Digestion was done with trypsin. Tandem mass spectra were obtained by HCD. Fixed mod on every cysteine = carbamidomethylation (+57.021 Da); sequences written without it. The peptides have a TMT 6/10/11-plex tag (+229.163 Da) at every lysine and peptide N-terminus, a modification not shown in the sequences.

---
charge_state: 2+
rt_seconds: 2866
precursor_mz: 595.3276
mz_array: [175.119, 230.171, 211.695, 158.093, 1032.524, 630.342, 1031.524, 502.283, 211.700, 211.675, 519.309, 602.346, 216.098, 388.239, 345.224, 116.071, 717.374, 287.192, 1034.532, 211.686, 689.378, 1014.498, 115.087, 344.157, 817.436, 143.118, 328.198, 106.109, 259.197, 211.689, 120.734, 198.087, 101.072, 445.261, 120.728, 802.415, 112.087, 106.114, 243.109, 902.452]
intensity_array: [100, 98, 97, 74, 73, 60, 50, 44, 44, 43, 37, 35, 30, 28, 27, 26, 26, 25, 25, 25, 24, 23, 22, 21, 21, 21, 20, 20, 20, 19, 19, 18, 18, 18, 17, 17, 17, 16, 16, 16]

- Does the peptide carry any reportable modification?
  No modifications to list.

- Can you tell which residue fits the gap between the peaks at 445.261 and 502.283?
  The spacing comes out at 57.022. That corresponds to glycine (G), residue mass 57.021.

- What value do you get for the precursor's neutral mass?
  1188.641 Da, which is the difference m/z − 1.00728 multiplied by 2.

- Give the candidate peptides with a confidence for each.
  GTGGQSQGLR 99%

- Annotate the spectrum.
  imm(Q) 101.072 | imm(R-NH3) 112.087 | y1-NH3 158.093 | y1 175.119 | internal TGG-H2O 198.087 | internal TGG 216.098 | whole tag 230.171 | internal GGQ 243.109 | a1 259.197 | b1 287.192 | y3-NH3 328.198 | internal QSQ 344.157 | y3 345.224 | b2 388.239 | b3 445.261 | b4 502.283 | a5 602.346 | b5 630.342 | a6 689.378 | b6 717.374 | y8 802.415 | b8 902.452

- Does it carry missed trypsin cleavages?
  There are none.